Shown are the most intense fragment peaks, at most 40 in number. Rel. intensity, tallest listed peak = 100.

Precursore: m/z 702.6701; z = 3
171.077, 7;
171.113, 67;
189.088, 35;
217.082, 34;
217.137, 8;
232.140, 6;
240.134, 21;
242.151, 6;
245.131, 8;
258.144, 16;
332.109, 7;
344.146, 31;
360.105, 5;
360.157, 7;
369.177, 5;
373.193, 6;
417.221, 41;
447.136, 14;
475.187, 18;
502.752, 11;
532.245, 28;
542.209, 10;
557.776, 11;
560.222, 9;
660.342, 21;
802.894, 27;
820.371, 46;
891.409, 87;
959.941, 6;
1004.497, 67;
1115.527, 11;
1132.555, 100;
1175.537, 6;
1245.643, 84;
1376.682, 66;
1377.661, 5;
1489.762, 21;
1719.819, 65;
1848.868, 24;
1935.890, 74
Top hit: GLSEDDLMIQLAC(+57.02)KDANGR (prob. 99%)
Modifications: carbamidomethylation on C13 | Formula: C85H144N26O32S2 | Calculated monoisotopic mass: 2104.9881 Da | Cleavages seen: 15 of 18 | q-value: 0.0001 | Protein's organism: Nitrososphaera viennensis | Precursor neutral mass: 2104.988 Da
Peak annotations: y10 = 1132.555 | y8 = 891.409 | y11 = 1245.643 | y17 = 1935.890 | b2 = 171.113 | y9 = 1004.497 | y12 = 1376.682 | y15 = 1719.819 | y7 = 820.371 | y4 = 417.221 | internal-SE-CO = 189.088 | internal-SE = 217.082 | internal-DDL = 344.146 | y5 = 532.245 | y14^2+ = 802.894 | y16 = 1848.868 | b3-H2O = 240.134 | y6 = 660.342 | y13 = 1489.762 | internal-DDLM = 475.187 | b3 = 258.144 | internal-SEDD = 447.136 | y10-H2O^2+ = 557.776 | y10-NH3 = 1115.527 | y9^2+ = 502.752 | internal-LM-CO = 217.137 | internal-LM = 245.131 | internal-DLM = 360.157 | internal-SED = 332.109 | internal-IQ = 242.151 | internal-MIQ = 373.193 | y17-NH3^2+ = 959.941 | y2 = 232.140 | internal-EDD = 360.105 | b4-H2O = 369.177

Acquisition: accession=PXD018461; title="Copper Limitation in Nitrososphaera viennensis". Sample species: Nitrososphaera viennensis EN76. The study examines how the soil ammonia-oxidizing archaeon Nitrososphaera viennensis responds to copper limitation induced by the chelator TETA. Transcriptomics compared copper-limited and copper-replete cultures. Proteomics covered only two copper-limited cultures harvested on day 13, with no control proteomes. Conditions of this sample: strain: EN76; material: cells; treatment: copper limitation (TETA chelator); time: 13 days; extract: TRIzol protein extract. Enzyme: trypsin. Acquired on Q Exactive Plus. These are deconvoluted peaks, so an ion of higher charge, the precursor included, can appear at its 1+ m/z.